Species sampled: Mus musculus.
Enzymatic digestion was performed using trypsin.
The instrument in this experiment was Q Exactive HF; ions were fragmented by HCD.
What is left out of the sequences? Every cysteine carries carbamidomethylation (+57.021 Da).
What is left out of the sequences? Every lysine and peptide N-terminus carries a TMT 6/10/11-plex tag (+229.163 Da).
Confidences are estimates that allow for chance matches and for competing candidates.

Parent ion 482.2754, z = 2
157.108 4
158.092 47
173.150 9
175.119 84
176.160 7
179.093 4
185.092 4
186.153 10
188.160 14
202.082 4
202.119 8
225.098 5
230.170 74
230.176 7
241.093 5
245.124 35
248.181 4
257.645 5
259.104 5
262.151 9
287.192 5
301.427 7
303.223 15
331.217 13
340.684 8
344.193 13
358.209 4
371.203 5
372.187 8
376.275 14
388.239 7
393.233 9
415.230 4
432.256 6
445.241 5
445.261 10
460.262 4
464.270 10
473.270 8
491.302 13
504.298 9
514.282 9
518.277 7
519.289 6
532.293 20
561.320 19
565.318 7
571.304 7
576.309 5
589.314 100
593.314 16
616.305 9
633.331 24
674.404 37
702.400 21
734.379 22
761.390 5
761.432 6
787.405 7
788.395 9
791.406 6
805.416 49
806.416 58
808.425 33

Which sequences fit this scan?
TGGSGLSR - 0.99

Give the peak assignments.
- y1-H2O+, 157.108
- y1-NH3+, 158.092
- y1+, 175.119
- int. GGS, 202.082
- intact tag, 230.170
- y2-NH3+, 245.124
- int. GGSG, 259.104
- y2+, 262.151
- a1+, 303.223
- b1+, 331.217
- y3-NH3+, 358.209
- b2+, 388.239
- y4-NH3+, 415.230
- y4+, 432.256
- b3+, 445.261
- parent-H2O++, 473.270
- a4+, 504.298
- b4-H2O+, 514.282
- y5+, 519.289
- b4+, 532.293
- a5+, 561.320
- b5-H2O+, 571.304
- y6+, 576.309
- b5+, 589.314
- y7-NH3+, 616.305
- y7+, 633.331
- a6+, 674.404
- b6+, 702.400

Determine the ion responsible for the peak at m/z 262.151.
m/z 262.151 is assigned as y2+, that is, the last 2 residues (SR), charge 1+.